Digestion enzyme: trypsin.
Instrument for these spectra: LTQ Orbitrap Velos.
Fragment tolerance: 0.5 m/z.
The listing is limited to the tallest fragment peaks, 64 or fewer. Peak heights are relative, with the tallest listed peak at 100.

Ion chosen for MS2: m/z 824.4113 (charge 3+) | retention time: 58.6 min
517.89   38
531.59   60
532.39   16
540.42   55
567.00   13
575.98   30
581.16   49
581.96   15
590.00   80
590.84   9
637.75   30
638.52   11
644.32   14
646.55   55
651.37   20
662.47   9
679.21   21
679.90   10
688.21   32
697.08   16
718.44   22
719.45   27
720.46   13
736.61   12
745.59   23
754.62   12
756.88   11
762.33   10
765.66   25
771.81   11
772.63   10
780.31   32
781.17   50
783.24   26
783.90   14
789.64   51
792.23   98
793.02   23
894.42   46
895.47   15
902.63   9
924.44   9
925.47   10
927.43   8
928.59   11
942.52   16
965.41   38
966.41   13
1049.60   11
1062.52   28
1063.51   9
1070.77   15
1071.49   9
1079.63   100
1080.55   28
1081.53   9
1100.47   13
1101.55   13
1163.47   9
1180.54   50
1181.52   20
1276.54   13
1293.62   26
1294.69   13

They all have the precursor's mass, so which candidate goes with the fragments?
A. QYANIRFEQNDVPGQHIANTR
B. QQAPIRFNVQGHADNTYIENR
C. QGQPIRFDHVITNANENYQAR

Pick C, QGQPIRFDHVITNANENYQAR. Counting the matched b and y ions gives 3 for A, 1 for B and 17 for C.

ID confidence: 99%
Matched peaks: 540.42: b(9)^2 or y(9)^2 | 590.00: b(10)^2 | 646.55: b(11)^2 | 651.37: y(5) | 697.08: y(12)^2 or b(12)^2 | 762.33: y(6)-H2O | 765.66: y(13)^2 | 780.31: y(6) | 789.64: b(14)^2 | 894.42: y(7) | 895.47: y(7) 13C | 924.44: b(8)-H2O | 925.47: b(8)-NH3 | 942.52: b(8) | 965.41: y(8) | 966.41: y(8) 13C | 1049.60: b(18)^2 | 1062.52: b(9)-NH3 or y(9)-NH3 | 1180.54: y(10) | 1181.52: y(10) 13C | 1293.62: y(11) | 1294.69: y(11) 13C